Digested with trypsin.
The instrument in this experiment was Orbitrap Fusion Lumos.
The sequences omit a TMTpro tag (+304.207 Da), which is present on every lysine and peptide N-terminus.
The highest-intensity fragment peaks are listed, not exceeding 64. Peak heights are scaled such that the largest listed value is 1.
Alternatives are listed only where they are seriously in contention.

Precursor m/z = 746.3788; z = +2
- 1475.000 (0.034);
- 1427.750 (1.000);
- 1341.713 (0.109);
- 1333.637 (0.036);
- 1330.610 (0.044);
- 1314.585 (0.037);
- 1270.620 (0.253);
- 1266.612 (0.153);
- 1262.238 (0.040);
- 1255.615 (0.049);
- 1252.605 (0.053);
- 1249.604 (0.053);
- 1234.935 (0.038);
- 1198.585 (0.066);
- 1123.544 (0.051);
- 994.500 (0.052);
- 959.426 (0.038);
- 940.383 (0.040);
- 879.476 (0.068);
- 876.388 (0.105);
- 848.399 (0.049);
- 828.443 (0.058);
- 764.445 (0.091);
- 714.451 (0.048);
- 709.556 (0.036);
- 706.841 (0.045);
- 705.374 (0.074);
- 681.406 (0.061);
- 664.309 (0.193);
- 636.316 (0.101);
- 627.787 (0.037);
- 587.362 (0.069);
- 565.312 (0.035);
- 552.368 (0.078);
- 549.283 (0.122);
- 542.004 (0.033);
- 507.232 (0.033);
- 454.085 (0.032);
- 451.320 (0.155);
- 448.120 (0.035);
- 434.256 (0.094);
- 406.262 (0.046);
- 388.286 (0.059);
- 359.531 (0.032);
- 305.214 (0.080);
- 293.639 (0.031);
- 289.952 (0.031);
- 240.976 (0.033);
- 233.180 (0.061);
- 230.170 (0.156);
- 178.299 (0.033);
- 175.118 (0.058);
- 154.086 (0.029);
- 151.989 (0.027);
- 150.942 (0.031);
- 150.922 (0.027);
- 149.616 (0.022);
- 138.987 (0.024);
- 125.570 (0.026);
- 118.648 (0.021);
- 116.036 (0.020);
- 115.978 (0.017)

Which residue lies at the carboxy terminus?
Lysine, symbol K.

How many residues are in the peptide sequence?
The peptide is 7 residues long.

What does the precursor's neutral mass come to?
1490.743 Da; that is (m/z − 1.00728) times 2.

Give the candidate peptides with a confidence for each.
EDDM(+15.99)ETK, 0.99

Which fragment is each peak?
451.320 y1 | 552.368 y2 | 681.406 y3 | 828.443 y4 | 434.256 b1 | 549.283 b2 | 664.309 b3 | 940.383 b5 | 764.445 y4-CH4SO | 879.476 y5-CH4SO | 994.500 y6-CH4SO | 876.388 b5-CH4SO | 406.262 a1 | 636.316 a3 | 305.214 cleaved tag